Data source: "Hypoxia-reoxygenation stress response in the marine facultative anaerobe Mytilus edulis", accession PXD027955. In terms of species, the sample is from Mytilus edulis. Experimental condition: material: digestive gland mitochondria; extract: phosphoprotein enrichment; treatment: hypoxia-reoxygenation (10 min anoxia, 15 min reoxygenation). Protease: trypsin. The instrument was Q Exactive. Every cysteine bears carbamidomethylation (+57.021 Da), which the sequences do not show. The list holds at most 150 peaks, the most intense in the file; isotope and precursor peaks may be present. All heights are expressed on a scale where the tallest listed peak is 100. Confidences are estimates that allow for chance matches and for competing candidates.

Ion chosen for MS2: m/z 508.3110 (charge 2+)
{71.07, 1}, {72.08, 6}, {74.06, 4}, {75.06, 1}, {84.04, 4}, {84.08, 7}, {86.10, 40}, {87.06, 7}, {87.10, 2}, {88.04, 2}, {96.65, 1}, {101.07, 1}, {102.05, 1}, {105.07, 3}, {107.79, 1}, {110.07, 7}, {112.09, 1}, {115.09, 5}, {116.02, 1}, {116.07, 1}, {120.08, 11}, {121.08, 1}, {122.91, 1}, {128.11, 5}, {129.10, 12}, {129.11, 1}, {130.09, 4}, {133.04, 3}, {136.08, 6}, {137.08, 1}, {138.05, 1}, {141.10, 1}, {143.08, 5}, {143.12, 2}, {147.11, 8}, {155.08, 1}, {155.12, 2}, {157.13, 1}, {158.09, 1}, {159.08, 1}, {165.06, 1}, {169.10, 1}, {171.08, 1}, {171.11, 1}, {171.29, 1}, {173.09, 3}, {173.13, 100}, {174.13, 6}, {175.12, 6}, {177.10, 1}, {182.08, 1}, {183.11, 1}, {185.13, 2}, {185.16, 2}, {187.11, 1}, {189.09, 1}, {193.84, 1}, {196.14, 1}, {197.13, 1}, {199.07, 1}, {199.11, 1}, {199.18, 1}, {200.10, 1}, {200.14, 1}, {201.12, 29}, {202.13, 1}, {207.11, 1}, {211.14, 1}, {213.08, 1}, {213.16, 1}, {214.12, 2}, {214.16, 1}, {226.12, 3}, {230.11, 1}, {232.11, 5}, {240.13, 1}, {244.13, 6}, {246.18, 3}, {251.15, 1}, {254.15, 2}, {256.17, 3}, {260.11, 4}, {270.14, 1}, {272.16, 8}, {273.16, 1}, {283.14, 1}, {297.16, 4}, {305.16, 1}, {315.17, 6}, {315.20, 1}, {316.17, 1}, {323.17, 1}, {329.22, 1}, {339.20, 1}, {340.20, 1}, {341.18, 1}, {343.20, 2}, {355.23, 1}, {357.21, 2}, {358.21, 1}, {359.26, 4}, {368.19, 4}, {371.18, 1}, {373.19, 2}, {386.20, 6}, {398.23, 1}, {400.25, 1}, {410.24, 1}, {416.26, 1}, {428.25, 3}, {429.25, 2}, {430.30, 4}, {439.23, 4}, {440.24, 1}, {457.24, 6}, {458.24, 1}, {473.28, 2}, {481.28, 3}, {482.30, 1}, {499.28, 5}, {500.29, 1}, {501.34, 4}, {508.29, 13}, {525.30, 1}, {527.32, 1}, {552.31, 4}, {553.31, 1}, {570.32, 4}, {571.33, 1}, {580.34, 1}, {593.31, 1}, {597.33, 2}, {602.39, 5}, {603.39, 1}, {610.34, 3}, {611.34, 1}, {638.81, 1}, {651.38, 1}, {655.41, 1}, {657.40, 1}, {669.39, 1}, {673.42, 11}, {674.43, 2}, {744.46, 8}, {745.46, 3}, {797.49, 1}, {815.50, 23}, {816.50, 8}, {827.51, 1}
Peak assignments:
- y1 +K, 147.11
- y2 +V, 246.18
- y3 +L, 359.26
- y4 +A, 430.30
- y5 +A, 501.34
- y6 +T, 602.39
- y7 +A, 673.42
- y8 +A, 744.46
- y9 +A, 815.50
- b2 +SI, 201.12
- b3 +A, 272.16
- b4 +A, 343.20
- y1-H2O, 129.10
- y1-NH3, 130.09
- y7-H2O, 655.41
- y9-H2O, 797.49
- b2-H2O, 183.11
- b3-H2O, 254.15
- a2, 173.13
- internal AA-CO, 115.09
- internal AA, 143.08
- internal AT-H2O, 155.08
- internal IA-CO, 157.13
- internal AT, 173.09
- internal IA, 185.13
- internal LV-CO, 185.16
- internal LV, 213.16
- internal AAA, 214.12
- internal AAT-H2O, 226.12
- internal AAT, 244.13
- internal IAA, 256.17
- internal AAAT, 315.17
- internal AALV, 355.23
- internal TAAL, 357.21
- imm. V, 72.08
- imm. T, 74.06
- imm. K-NH3, 84.08
- imm. L/I, 86.10
- imm. L/I M+1, 87.10
- a2 M+1, 174.13
- b2 M+1, 202.13
- b3 M+1, 273.16
- internal AAAT M+1, 316.17
- y6 M+1, 603.39
- y7 M+1, 674.43
- y8 M+1, 745.46
- y9 M+1, 816.50
First choice: SIAAATAALVK
How sure: firm
PTMs: none
Molecular formula: C45H82N12O14
Precursor mass error: +0.1 ppm
Share of listed intensity explained: 65%
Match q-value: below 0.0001
From protein: TLN (MEDL_3170, A0A8S3PY79)
Taxon: Mytilus edulis